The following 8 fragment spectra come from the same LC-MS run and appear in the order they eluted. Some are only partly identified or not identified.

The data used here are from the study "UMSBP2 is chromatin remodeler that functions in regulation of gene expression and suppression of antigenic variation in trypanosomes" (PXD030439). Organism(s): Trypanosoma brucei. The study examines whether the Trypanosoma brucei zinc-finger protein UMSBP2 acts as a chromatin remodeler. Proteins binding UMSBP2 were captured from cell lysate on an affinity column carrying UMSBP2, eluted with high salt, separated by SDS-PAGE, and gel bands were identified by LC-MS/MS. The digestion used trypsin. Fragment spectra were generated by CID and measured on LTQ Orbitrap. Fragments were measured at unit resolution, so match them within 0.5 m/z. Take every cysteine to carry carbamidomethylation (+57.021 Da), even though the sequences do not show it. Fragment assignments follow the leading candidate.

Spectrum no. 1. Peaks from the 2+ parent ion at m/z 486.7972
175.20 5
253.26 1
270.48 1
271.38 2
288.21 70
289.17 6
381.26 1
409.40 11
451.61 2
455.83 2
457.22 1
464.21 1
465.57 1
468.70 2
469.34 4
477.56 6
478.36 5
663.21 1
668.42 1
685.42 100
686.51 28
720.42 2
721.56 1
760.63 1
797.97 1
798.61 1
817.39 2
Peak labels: b8 (685.42); y2 (288.21); b8 M+1 (686.51); y1 (175.20); y9²⁺ (451.61)
Possible sequences:
1. AISLVGSGLR, 30%
Observed mass: 971.580 Da

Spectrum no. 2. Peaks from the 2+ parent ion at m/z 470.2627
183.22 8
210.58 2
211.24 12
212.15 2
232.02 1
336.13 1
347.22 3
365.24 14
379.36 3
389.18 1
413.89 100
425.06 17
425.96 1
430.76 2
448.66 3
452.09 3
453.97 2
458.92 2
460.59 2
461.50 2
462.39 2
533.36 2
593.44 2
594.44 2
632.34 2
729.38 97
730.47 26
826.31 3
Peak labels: y8²⁺ (413.89); y7 (729.38); y7 M+1 (730.47); y7²⁺ (365.24); b2 (211.24); a2 (183.22); a4 (379.36); y3 (347.22); y8 (826.31); b6 (593.44)
Possible sequences:
1. IPPVADAEK, 99%
Mods: none
Elemental formula: C42H70N10O14
Organism: Trypanosoma brucei
Observed mass: 938.511 Da

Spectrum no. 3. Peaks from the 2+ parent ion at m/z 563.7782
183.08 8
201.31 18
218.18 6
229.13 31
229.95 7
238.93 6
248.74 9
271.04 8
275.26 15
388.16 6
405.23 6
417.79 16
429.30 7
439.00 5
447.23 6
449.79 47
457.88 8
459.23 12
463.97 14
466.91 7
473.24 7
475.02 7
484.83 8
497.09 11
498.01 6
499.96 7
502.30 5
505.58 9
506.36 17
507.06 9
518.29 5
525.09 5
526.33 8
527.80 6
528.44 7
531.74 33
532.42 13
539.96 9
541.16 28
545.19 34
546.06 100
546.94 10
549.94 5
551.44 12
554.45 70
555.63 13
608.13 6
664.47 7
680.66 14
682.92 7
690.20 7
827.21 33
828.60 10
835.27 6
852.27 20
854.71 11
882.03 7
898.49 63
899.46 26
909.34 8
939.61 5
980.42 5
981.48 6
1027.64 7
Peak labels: parent-H2O²⁺ (554.45); y7 (898.49); y7²⁺ (449.79); y6 (827.21); b2 (229.13); y7 M+1 (899.46); b7 (852.27); a2 (201.31); y2 (275.26); y5 (680.66); y4 (551.44); b4-H2O (429.30); y8 (1027.64); y3 (388.16); b4 (447.23); b8 (980.42)
Possible sequences:
1. VEAM[Oxidation]EYIQK, 99%
Mods: oxidation on M4
Elemental formula: C49H79N11O17S
Organism: Trypanosoma brucei
Observed mass: 1125.542 Da

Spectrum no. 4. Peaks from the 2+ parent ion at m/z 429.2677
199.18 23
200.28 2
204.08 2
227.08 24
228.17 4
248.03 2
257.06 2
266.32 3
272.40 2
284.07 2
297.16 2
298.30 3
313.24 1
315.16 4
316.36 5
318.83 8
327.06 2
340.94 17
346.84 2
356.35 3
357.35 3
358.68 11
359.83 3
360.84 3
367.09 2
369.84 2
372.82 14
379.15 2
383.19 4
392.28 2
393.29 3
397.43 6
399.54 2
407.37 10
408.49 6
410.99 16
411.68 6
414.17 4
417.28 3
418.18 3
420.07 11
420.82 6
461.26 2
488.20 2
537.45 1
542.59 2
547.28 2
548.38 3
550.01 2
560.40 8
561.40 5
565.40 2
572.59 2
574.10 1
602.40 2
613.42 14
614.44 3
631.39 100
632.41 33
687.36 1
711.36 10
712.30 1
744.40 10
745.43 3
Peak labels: y5 (631.39); y5 M+1 (632.41); b2 (227.08); a2 (199.18); y6²⁺ (372.82); parent-H2O²⁺ (420.07); b6 (711.36); y6 (744.40); y4 (560.40); y3 (397.43); b3 (298.30); y6 M+1 (745.43); y3-H2O (379.15); b4 (461.26); b6 M+1 (712.30)
Possible sequences:
1. LLAYIHK, 99%
Mods: none
Elemental formula: C42H68N10O9
Organism: Trypanosoma brucei
Observed mass: 856.521 Da

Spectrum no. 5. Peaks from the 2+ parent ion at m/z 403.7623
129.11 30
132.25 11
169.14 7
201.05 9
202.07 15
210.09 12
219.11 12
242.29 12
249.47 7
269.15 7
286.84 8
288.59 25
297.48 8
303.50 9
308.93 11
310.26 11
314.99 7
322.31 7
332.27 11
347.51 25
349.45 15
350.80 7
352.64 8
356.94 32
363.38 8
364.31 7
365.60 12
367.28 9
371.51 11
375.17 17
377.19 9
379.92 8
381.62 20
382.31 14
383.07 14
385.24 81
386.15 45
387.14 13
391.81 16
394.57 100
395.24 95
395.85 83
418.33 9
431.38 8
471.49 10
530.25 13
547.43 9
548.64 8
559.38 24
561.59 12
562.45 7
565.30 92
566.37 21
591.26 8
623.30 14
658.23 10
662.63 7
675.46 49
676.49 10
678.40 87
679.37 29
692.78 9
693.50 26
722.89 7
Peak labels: parent-H2O²⁺ (394.57); y5 (565.30); y6 (678.40); b6 (675.46); y6 M+1 (679.37); y5 M+1 (566.37); b5-NH3 (530.25); b2 (242.29); y1 (132.25); b6 M+1 (676.49); y4 (418.33); b5 (547.43)
Possible sequences:
1. KLFASKL, 98%
Mods: none
Elemental formula: C39H67N9O9
Organism: Trypanosoma brucei
Observed mass: 805.510 Da

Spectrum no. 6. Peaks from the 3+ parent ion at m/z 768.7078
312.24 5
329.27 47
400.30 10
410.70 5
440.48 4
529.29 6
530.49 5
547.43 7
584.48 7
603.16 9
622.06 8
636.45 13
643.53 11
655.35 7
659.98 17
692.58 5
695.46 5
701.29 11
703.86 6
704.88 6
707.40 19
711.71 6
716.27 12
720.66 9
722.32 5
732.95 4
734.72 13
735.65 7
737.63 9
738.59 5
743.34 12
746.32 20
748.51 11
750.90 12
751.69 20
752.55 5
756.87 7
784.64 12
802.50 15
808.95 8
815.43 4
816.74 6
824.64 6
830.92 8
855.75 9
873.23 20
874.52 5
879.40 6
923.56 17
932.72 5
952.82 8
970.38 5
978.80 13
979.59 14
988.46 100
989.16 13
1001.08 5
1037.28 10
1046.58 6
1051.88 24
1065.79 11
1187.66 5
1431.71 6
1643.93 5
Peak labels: b21²⁺ (988.46); y3 (329.27); b16²⁺ (751.69); y9 (873.23); b15-H2O²⁺ (707.40); b14²⁺ (659.98); y18-H2O²⁺ (923.56); y8 (802.50); b21-H2O²⁺ (979.59); b15²⁺ (716.27); b23²⁺ (1065.79); y14²⁺ (701.29); y4 (400.30); b22²⁺ (1037.28); b18²⁺ (830.92); b15 (1431.71); y16²⁺ (824.64); y5 (529.29); b13 (1187.66); b18-NH3 (1643.93); y14-H2O²⁺ (692.58); y18²⁺ (932.72); y3-NH3 (312.24); y16-H2O²⁺ (815.43)
Possible sequences:
1. AIGAGADTVM[Oxidation]LGNMLAGTDEAPGR, 85%
Mods: oxidation on M10
Elemental formula: C94H158N28O35S2
Organism: Trypanosoma brucei
Observed mass: 2303.102 Da

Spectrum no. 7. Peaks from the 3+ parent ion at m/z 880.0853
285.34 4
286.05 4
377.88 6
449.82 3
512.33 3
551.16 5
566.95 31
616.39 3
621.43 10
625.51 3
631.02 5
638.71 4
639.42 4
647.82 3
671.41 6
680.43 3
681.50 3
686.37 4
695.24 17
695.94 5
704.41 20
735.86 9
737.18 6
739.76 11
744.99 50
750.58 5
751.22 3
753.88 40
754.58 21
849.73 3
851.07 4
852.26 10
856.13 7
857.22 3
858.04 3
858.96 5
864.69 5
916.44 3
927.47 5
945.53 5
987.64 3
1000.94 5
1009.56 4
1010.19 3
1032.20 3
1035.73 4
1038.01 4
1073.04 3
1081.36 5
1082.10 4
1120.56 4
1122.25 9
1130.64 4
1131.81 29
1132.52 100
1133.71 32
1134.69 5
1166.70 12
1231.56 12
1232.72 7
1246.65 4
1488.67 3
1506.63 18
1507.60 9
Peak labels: y11 (1132.52); b13-H2O²⁺ (744.99); b13²⁺ (753.88); y11 M+1 (1133.71); y11²⁺ (566.95); b12²⁺ (704.41); b13 (1506.63); b12-H2O²⁺ (695.24); b22²⁺ (1166.70); y12 (1231.56); y6 (621.43); b13 M+1 (1507.60); b21-H2O²⁺ (1122.25); y12 M+1 (1232.72); b20²⁺ (1081.36); b9 (1120.56); b18²⁺ (1009.56); b2 (286.05); b19²⁺ (1038.01); b11²⁺ (647.82); b13-H2O (1488.67); y12²⁺ (616.39)
Possible sequences:
1. ERTQDEDVFSSLVPEGVEGSVACK, 99%
Mods: only the fixed ones
Elemental formula: C110H176N30O43S
Organism: Trypanosoma brucei
Observed mass: 2637.234 Da

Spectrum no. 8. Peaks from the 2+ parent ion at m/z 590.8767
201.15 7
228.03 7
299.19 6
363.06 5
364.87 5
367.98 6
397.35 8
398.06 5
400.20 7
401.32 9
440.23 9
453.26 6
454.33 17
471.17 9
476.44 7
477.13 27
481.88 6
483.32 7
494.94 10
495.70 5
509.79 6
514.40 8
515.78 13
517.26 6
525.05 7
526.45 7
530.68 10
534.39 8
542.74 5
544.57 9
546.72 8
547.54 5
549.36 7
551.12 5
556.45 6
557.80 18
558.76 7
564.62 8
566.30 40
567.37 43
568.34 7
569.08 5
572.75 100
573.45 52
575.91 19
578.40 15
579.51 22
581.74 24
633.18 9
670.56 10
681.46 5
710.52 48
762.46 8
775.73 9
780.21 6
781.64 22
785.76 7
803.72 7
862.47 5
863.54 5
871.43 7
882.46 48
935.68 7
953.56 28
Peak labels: y6 (710.52); y8 (882.46); b6-NH3 (567.37); b6-H2O (566.30); y9 (953.56); parent-H2O²⁺ (581.74); y7 (781.64); b5-NH3 (454.33); b5 (471.17); y3 (401.32); b8-H2O (762.46); b6-NH3 M+1 (568.34); b4 (400.20); y4-NH3 (483.32); y9-H2O (935.68); b2 (228.03); b3 (299.19); b5-H2O (453.26); b7 (681.46)
Possible sequences:
1. INATAIPVLLR, 99%
Mods: none
Elemental formula: C54H97N15O14
Organism: Trypanosoma brucei
Observed mass: 1179.739 Da